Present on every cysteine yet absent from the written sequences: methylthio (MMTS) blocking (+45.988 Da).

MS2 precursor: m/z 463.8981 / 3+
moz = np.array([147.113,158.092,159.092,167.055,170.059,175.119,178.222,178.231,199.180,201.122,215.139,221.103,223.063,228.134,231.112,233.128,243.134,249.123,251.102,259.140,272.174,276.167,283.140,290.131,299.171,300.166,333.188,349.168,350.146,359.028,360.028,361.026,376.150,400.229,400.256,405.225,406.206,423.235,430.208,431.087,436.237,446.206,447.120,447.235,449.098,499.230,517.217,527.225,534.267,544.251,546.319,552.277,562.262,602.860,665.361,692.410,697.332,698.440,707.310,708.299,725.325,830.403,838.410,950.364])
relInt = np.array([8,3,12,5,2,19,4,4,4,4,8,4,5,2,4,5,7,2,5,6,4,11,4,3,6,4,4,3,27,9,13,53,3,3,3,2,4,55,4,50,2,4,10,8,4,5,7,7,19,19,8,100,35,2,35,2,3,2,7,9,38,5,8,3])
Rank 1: KGNFN(+0.98)YIEFTR
Estimated probability: 0.99
Chemical formula: C64H92N16O19; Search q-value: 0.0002
Assignments: 158.092 is y1-NH3, 175.119 is y1, 215.139 is int IE-CO, 231.112 is int FT-H2O, 243.134 is int IE, 249.123 is int FT, 259.140 is y2-NH3, 272.174 is a3, 276.167 is y2, 283.140 is b3-NH3, 300.166 is b3, 333.188 is y5^2, 405.225 is y3-H2O, 406.206 is y3-NH3, 423.235 is y3, 430.208 is b4-NH3, 447.235 is b4, 534.267 is y4-H2O, 544.251 is b5-H2O, 552.277 is y4, 562.262 is b5, 665.361 is y5, 697.332 is a6, 707.310 is b6-H2O, 708.299 is b6-NH3, 725.325 is b6, 838.410 is b7

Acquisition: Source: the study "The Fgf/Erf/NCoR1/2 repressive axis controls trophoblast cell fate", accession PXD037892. Organism of origin: Mus musculus. Experimental condition: strain: TSGFP trophoblast stem cell line; material: trophoblast stem cells; genotype: Tbl1x-3xFlag overexpression; treatment: PD0325901; dose: 3 µM; extract: anti-FLAG co-immunoprecipitation of nuclear extract, on-bead digest; method: Orbitrap Fusion Lumos. The protein sample was treated with trypsin for digestion. The peptide ions were fragmented by HCD.